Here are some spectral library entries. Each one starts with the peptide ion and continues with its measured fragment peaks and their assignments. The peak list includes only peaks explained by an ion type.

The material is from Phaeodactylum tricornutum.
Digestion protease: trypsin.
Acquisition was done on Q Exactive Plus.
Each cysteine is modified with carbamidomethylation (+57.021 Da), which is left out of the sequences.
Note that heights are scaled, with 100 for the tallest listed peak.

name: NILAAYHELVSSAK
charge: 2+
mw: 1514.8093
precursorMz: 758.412
ions:
- [200.139, 100.0, "a2"]
- [228.133, 65.9, "b2"]
- [1175.601, 48.4, "y11"]
- [1288.686, 38.3, "y12"]
- [1104.565, 33.1, "y10"]
- [644.846, 29.7, "y12^2"]
- [341.217, 28.2, "b3"]
- [1033.528, 27.7, "y9"]
- [870.465, 27.3, "y8"]
- [392.212, 14.7, "y4"]
- [412.255, 13.2, "b4"]
- [588.304, 13.1, "y11^2"]
- [733.407, 12.9, "y7"]
- [604.366, 9.6, "y6"]
- [552.784, 8.0, "y10^2"]
- [1124.600, 7.4, "b10"]
- [491.279, 7.1, "y5"]
- [1025.542, 6.6, "b9"]
- [185.128, 6.5, "internal LA"]
- [201.122, 6.4, "y2-NH3"]
- [912.449, 6.2, "b8"]
- [483.294, 5.9, "b5"]
- [218.149, 5.8, "y2"]
- [305.180, 5.5, "y3"]
- [435.736, 5.2, "y8^2"]
Est. probability: 99%